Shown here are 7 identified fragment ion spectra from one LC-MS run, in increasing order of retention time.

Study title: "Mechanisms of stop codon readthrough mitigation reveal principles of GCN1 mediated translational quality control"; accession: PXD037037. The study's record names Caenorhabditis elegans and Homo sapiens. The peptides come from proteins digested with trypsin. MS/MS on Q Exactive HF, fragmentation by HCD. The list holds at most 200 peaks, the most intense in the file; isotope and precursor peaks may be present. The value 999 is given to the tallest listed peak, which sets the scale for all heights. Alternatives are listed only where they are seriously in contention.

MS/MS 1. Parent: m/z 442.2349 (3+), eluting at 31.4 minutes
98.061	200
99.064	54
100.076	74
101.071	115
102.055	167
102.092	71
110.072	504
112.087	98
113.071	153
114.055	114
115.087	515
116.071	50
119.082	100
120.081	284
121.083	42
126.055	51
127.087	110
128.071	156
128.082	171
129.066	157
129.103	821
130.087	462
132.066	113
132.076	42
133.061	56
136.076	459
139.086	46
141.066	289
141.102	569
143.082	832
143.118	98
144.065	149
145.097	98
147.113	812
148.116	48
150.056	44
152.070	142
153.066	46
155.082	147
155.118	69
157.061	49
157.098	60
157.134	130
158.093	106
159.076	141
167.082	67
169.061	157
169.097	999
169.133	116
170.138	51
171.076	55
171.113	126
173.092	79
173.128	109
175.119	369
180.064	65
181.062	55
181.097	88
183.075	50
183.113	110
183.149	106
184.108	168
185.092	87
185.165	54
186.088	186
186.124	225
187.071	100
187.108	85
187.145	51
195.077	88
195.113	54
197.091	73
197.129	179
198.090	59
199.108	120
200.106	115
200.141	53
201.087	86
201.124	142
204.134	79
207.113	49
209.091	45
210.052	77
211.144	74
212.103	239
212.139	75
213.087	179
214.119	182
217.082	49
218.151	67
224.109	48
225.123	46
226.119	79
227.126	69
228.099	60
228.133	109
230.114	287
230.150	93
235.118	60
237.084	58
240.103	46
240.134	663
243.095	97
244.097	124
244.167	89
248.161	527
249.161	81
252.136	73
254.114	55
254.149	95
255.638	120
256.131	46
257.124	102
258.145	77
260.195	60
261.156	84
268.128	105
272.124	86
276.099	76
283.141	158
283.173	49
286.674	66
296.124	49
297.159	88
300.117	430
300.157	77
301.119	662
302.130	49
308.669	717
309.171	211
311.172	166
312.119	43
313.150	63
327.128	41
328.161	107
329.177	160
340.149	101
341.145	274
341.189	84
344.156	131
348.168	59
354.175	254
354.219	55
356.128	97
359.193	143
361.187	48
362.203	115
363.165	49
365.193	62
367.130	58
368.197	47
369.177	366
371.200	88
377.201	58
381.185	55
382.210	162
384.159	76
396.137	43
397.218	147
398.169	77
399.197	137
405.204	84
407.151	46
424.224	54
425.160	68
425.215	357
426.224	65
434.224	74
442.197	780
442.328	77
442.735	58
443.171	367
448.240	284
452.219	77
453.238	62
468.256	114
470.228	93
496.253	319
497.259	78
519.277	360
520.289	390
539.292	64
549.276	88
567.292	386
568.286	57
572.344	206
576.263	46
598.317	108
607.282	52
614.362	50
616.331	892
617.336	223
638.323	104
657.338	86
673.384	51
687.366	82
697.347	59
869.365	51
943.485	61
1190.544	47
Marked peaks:
  147.113 y1 +K
  248.161 y2 +T
  377.201 y3 +E
  448.240 y4 +A
  519.277 y5 +A
  616.331 y6 +P
  308.669 y6++
  687.366 y7 +A
  943.485 y11
  371.200 y13+++ +PA
  143.082 b2 +AA
  214.119 b3 +A
  311.172 b4 +P
  382.210 b5 +A
  567.292 b8 +AGG
  638.323 b9 +A
  129.103 y1-H2O
  130.087 y1-NH3
  230.150 y2-H2O
  116.071 y2-NH3++
  359.193 y3-H2O
  598.317 y6-H2O
  300.157 y6-NH3++
  549.276 b8-H2O
  115.087 a2
  186.124 a3
  539.292 a8
  186.088 int. AGG
  240.134 int. AAP
  254.114 int. AAE-H2O
  257.124 int. AAGG
  272.124 int. AAE
  354.175 int. PAAGG
  369.177 int. PAAE
  425.215 int. PAAGGA
  470.228 int. PAAET
  102.055 imm E
  148.116 y1 M+1
  309.171 y6++ M+1
  617.336 y6 M+1
Leading candidate: AAAPAAGGAAPAAETK (firm, 99%)
Mods: none
Error: +3.5 ppm
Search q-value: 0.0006
Cleavage: one end was not made by the enzyme

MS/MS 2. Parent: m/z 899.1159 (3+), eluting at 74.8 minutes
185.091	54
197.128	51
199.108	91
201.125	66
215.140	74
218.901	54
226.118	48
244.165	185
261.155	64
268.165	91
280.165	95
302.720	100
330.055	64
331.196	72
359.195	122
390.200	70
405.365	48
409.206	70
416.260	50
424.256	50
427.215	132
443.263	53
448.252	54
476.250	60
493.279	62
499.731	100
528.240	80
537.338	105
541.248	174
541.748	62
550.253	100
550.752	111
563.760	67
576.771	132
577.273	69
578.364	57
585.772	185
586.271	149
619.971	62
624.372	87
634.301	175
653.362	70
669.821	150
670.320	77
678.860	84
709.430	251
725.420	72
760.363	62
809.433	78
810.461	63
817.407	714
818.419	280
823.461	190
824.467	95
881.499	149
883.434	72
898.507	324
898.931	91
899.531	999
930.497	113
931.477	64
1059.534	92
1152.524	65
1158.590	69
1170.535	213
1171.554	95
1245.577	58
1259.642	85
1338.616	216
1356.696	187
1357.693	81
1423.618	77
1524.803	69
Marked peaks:
  261.155 y3 +GGK
  390.200 y4 +E
  817.407 y8
  409.206 y8++
  930.497 y9 +I
  1059.534 y10 +E
  1158.590 y11 +V
  1259.642 y12 +T
  1356.696 y13 +P
  678.860 y13++
  1524.803 y15 +PA
  443.263 b5
  883.434 b9
  499.731 b10++ +D
  550.253 b11++ +T
  1170.535 b12 +A
  585.772 b12++
  634.301 b13++ +P
  1338.616 b14 +A
  669.821 b14++
  541.248 b11-H2O++
  1152.524 b12-H2O
  576.771 b12-H2O++
  760.363 b16-NH3++
  199.108 int. PT
  201.125 int. IS
  226.118 int. PQ
  541.748 b11-H2O++ M+1
  550.752 b11++ M+1
  577.273 b12-H2O++ M+1
  586.271 b12++ M+1
  670.320 b14++ M+1
  1357.693 y13 M+1
Leading candidate: KGSGISESHDTAPAPTVEIPQTTEGGK isolated at M+1 (firm, 99%)
Mods: none
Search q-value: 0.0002

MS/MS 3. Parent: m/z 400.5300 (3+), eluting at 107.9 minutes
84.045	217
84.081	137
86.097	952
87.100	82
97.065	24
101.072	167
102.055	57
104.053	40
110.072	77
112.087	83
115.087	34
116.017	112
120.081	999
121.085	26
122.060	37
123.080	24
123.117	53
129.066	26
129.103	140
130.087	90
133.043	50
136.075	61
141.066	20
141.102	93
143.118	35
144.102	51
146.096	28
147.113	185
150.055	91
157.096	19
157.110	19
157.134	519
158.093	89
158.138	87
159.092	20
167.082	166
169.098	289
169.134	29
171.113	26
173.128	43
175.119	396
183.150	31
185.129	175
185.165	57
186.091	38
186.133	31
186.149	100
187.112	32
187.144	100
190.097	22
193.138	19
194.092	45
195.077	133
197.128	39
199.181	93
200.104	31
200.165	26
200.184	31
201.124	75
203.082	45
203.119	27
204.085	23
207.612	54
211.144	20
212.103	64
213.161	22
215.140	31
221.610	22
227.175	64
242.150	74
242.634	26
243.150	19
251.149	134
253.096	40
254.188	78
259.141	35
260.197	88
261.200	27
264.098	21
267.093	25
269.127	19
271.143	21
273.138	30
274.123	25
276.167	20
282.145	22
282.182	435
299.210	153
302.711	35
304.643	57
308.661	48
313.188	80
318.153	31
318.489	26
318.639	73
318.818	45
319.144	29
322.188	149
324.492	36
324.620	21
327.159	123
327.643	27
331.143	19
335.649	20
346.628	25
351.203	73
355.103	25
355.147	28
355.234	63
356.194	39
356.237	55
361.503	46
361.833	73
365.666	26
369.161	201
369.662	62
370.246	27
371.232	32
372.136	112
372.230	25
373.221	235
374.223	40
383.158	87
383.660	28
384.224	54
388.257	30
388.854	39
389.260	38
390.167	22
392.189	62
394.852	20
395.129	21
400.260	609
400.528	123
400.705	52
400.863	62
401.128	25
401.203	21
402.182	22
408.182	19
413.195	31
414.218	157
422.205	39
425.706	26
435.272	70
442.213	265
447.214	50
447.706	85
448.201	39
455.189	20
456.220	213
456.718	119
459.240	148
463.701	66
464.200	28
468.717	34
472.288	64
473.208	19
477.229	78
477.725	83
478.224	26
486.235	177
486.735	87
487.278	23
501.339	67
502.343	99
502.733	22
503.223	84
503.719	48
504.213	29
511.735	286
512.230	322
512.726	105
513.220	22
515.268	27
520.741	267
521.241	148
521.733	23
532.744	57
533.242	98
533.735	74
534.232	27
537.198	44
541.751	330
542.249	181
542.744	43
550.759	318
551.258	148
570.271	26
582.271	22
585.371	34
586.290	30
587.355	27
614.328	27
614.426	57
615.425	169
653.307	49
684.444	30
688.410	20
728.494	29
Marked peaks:
  175.119 y1 +R
  322.188 y2 +F
  435.272 y3 +I
  365.666 y5++ +QE(+37.95)
  422.205 y6++ +L
  486.235 y7++ +Q
  324.492 y7+++
  550.759 y8++ +E
  157.110 y1-H2O
  158.093 y1-NH3
  477.229 y7-H2O++
  477.725 y7-NH3++
  541.751 y8-H2O++
  201.124 a2
  394.852 parent-NH3+++
  400.528 parent+++
  537.198 int. QLQE(+37.95)
  84.045 imm E-H2O
  86.097 imm L/I
  101.072 imm Q
  102.055 imm E
  112.087 imm R-NH3
  120.081 imm F
  87.100 imm L/I M+1
  121.085 imm F M+1
  400.863 parent+++ M+1
  478.224 y7-NH3++ M+1
  486.735 y7++ M+1
  542.249 y8-H2O++ M+1
  551.258 y8++ M+1
Leading candidate: VEQLQEIFR plus a calcium ion in place of two protons (+37.947 Da), site not determined (good, 90%)

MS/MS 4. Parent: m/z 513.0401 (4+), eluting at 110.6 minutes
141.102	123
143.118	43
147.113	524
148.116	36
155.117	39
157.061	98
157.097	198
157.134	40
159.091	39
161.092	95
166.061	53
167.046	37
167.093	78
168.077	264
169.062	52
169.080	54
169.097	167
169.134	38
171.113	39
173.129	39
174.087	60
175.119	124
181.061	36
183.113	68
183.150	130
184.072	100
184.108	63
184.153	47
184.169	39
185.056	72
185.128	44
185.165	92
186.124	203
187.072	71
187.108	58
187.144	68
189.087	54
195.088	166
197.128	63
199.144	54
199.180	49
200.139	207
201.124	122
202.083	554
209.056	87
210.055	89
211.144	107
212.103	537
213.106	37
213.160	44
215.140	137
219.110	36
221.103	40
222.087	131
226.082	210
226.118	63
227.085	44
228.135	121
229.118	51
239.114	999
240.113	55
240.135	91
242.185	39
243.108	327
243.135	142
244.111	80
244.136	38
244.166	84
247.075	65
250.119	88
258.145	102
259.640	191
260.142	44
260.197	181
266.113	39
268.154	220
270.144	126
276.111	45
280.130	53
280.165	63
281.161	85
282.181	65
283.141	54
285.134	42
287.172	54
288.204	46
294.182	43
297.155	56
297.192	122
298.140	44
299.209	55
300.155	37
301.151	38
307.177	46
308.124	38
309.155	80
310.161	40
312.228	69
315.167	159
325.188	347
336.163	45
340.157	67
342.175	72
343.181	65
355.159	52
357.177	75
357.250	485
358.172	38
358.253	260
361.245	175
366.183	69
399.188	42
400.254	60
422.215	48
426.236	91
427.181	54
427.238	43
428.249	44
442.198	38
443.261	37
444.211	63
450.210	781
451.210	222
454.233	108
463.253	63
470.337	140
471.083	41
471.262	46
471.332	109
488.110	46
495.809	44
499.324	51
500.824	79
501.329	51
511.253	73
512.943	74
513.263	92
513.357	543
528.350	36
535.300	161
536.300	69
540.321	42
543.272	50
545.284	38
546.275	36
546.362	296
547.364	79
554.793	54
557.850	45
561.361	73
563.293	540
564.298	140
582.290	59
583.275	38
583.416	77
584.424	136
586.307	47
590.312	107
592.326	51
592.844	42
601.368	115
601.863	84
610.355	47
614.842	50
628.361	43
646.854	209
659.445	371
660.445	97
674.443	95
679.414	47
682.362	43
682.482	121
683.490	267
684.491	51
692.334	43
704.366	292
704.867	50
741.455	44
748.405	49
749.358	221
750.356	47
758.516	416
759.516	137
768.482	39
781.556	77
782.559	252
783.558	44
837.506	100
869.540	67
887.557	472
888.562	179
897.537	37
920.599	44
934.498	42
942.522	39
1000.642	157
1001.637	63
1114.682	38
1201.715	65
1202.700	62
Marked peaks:
  147.113 y1 +K
  260.197 y2 +L
  361.245 y3 +T
  546.362 y4 +K(+57.02)
  659.445 y5 +I
  758.516 y6 +V
  887.557 y7 +E
  1000.642 y8 +L
  500.824 y8++
  1114.682 y9 +N
  557.850 y9++
  1201.715 y10 +S
  679.414 y12++ +GV
  239.114 b2 +TH
  450.210 b4 +PN
  563.293 b5 +I
  692.334 b6 +E
  749.358 b7 +G
  242.185 y2-H2O
  528.350 y4-H2O
  869.540 y7-H2O
  592.844 y10-NH3++
  221.103 b2-H2O
  545.284 b5-H2O
  422.215 a4
  535.300 a5
  283.141 int. VSN-H2O
  297.155 int. SNL-H2O
  300.155 int. IEG
  301.151 int. VSN
  315.167 int. SNL
  325.188 int. PNI
  357.177 int. NIE
  358.172 int. GVSN
  400.254 int. IK(+57.02)T
  444.211 int. SNLE
  454.233 int. PNIE
  499.324 int. VIK(+57.02)T
  511.253 int. PNIEG
  148.116 y1 M+1
  451.210 b4 M+1
  501.329 y8++ M+1
  536.300 a5 M+1
  547.364 y4 M+1
  564.298 b5 M+1
  660.445 y5 M+1
  750.356 b7 M+1
  759.516 y6 M+1
  888.562 y7 M+1
  1001.637 y8 M+1
Leading candidate: THPNIEGVSNLEVIK(+57.02)TLK (good, 90%)
Mods: carbamidomethylation on K15
Error: +2.3 ppm
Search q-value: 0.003

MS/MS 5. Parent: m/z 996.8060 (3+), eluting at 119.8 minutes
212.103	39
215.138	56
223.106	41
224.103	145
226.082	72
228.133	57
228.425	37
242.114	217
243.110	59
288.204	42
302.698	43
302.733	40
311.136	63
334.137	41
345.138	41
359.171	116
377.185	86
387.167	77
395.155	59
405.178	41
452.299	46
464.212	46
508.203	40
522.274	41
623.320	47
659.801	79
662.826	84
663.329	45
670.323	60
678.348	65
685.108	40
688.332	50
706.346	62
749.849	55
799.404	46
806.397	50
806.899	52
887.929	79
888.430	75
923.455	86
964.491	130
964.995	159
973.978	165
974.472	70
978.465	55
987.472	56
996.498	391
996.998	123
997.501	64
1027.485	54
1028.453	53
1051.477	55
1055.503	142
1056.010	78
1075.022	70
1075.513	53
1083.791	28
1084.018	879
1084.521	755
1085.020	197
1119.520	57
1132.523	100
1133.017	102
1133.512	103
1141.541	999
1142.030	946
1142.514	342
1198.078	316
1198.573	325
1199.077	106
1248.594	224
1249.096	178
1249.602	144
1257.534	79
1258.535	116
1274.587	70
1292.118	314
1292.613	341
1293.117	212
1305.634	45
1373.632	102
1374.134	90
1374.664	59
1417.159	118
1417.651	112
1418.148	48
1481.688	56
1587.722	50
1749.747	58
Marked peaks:
  662.826 y11++
  749.849 y13++ +SS
  806.397 y14++ +I
  887.929 y15++ +Y
  923.455 y16++ +A
  973.978 y17++ +T
  1055.503 y18++ +Y
  1084.018 y19++ +G
  1141.541 y20++ +N(+0.98)
  1198.078 y21++ +I
  1248.594 y22++ +T
  1292.118 y23++ +S
  1373.632 y24++ +Y
  1417.159 y25++ +S
  242.114 b3 +GPS
  405.178 b4 +Y
  706.346 b7 +STI
  1142.514 b11
  1481.688 y13-NH3
  1075.022 y19-H2O++
  1132.523 y20-H2O++
  224.103 b3-H2O
  387.167 b4-H2O
  688.332 b7-H2O
  377.185 a4
  678.348 a7
  215.138 int. TI
  663.329 y11++ M+1
  806.899 y14++ M+1
  888.430 y15++ M+1
  974.472 y17++ M+1
  1056.010 y18++ M+1
  1084.521 y19++ M+1
  1085.020 y19++ M+2
  1133.017 y20-H2O++ M+1
  1133.512 y20-H2O++ M+2
  1198.573 y21++ M+1
  1199.077 y21++ M+2
  1249.096 y22++ M+1
  1249.602 y22++ M+2
  1292.613 y23++ M+1
  1293.117 y23++ M+2
  1374.134 y24++ M+1
  1417.651 y25++ M+1
  1418.148 y25++ M+2
Leading candidate: GPSYSTIN(+0.98)GYTAYISSPSYVETESTRR isolated at M+1 (good, 90%)
Mods: deamidation on N8

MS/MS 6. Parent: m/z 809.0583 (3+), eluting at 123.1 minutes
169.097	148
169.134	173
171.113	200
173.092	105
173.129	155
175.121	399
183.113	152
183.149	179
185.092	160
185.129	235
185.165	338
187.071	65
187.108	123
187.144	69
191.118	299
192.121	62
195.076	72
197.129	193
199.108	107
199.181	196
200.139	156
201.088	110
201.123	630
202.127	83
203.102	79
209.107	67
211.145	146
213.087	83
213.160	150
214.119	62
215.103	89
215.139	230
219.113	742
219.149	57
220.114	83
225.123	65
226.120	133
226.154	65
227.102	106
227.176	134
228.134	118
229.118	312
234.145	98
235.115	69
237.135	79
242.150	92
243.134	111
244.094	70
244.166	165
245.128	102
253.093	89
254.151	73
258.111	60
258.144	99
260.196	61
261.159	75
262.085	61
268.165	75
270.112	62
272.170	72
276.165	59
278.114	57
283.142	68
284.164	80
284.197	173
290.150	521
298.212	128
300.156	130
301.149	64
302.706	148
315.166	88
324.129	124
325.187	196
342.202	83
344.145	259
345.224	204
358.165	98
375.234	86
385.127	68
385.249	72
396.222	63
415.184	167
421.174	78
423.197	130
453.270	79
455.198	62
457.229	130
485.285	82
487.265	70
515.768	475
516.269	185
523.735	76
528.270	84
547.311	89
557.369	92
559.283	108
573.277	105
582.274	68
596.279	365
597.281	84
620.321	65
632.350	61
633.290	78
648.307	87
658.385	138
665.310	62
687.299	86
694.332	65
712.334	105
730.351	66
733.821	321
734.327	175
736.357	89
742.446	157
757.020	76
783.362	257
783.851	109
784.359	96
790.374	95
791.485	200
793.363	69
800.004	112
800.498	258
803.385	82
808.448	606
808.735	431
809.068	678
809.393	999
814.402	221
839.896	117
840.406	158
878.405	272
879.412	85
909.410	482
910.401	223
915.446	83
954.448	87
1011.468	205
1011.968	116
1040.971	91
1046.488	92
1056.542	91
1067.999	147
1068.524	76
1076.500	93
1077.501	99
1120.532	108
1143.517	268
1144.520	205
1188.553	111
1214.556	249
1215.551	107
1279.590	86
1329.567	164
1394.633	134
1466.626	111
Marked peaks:
  175.121 y1 +R
  596.279 y5
  909.410 y8 +PTD
  455.198 y8++
  523.735 y9++ +H
  1143.517 y10 +P
  1214.556 y11 +A
  1329.567 y12 +D
  1466.626 y13 +H
  733.821 y13++
  783.362 y14++ +V
  839.896 y15++ +I
  1011.468 y18++ +DDL
  1067.999 y19++ +I
  219.113 b2 +FA
  290.150 b3 +A
  633.290 b6 +IDD
  1068.524 b20++
  191.118 a2
  300.156 int. AID
  324.129 int. HDA
  342.202 int. DLI
  344.145 int. IDD
  415.184 int. AIDD
  423.197 int. VHDA
  457.229 int. IDDL
  192.121 a2 M+1
  220.114 b2 M+1
  597.281 y5 M+1
  734.327 y13++ M+1
  1011.968 y18++ M+1
  1144.520 y10 M+1
  1215.551 y11 M+1
Leading candidate: FAAIDDLIVHDAPHPTDGYSNR isolated at M+1 (firm, 99%)
Mods: none
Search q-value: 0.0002

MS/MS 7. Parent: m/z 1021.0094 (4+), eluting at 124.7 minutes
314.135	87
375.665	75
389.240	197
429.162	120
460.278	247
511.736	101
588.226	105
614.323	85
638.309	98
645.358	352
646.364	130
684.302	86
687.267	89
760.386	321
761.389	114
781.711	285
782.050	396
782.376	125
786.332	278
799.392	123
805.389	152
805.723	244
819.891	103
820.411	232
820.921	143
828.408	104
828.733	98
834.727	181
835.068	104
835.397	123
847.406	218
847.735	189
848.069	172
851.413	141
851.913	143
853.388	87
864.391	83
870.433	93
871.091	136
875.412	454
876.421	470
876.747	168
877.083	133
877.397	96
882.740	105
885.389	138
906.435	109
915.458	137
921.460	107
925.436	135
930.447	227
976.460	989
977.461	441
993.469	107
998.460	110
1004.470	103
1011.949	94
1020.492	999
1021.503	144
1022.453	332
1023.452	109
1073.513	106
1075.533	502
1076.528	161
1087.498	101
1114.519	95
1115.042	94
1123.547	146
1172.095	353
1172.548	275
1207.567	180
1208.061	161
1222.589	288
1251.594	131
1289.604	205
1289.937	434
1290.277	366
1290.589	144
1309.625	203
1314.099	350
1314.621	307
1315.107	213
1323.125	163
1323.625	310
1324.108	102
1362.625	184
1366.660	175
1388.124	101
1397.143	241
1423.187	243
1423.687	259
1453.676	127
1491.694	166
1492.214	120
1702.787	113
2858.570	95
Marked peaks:
  389.240 y3 +IEK
  460.278 y4 +A
  645.358 y6 +GQ
  760.386 y7 +D
  875.412 y8 +D
  976.460 y9 +T
  1075.533 y10 +V
  1222.589 y11 +F
  1309.625 y12 +S
  1366.660 y13 +G
  1453.676 y14 +S
  1004.470 y20++
  1423.187 y28++
  1289.604 y38+++
  998.460 b10
  1314.621 b13-NH3
  314.135 int. PTD
  429.162 int. PTDD
  646.364 y6 M+1
  761.389 y7 M+1
  876.421 y8 M+1
  977.461 y9 M+1
  1076.528 y10 M+1
  1289.937 y38+++ M+1
  1290.277 y38+++ M+2
  1423.687 y28++ M+1
Leading candidate: VLPTDDSGNVVHPITRPDGTPLGTDASGSFVTDDGQAIEK isolated at M+2 (good, 85%)
Mods: none
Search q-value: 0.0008